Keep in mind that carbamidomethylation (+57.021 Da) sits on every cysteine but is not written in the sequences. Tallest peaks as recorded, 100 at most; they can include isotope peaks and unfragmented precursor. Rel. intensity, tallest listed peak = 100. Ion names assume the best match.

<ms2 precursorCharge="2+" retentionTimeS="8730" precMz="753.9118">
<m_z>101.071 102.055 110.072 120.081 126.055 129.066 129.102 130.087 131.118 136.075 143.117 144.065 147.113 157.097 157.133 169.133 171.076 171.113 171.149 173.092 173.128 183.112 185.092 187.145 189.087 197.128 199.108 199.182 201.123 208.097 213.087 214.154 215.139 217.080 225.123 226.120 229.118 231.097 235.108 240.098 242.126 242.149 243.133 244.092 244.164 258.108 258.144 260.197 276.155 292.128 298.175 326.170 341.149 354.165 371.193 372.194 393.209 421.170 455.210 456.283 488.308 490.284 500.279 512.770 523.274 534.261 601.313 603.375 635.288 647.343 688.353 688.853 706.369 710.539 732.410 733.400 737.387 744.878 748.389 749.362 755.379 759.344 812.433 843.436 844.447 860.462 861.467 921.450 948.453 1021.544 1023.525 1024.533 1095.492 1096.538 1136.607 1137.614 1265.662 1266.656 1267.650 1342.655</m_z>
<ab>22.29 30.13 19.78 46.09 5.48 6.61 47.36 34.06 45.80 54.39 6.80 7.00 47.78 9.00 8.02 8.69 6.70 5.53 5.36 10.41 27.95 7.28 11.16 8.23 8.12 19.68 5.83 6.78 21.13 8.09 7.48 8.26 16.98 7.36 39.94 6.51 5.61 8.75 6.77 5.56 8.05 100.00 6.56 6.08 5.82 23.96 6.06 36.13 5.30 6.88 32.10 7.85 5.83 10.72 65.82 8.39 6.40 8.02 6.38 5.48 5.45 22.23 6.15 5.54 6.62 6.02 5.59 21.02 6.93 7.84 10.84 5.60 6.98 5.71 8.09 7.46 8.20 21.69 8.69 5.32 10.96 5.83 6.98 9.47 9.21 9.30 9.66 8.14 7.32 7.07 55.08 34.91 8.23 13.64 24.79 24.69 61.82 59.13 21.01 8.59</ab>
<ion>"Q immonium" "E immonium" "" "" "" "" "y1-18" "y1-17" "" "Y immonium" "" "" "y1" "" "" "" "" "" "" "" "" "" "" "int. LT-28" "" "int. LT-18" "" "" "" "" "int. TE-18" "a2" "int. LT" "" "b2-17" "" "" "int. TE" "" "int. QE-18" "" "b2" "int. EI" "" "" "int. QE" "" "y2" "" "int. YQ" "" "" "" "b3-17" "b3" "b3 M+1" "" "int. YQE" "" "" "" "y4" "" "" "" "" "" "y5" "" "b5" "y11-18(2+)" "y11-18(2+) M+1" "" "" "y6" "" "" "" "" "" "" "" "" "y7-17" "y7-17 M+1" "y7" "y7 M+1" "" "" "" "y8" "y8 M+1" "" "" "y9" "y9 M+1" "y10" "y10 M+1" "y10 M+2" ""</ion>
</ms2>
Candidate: LQEIYQELTELK
Probability: 80%
Competing matches: LQEIYQELTQ(+0.98)LK [10%]
Measured neutral mass: 1505.809 Da

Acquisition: organism=Homo sapiens. Conditions of this sample: method: Q Exactive, LC-MS/MS. Proteolytic enzyme: trypsin. Fragmentation: HCD.